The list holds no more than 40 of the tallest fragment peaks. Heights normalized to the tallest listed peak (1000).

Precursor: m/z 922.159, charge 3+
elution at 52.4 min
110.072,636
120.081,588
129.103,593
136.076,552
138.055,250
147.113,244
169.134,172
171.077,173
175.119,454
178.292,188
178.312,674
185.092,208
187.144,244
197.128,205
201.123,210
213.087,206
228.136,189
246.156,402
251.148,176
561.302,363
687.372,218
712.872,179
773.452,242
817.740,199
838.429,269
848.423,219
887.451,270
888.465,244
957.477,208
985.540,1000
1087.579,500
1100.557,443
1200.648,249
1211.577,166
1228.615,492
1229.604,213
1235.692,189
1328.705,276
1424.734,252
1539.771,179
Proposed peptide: unassigned
Precursor neutral mass: 2763.455 Da

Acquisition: enzyme=trypsin. Peptides were fragmented with HCD and the spectra were recorded on Orbitrap Fusion Lumos.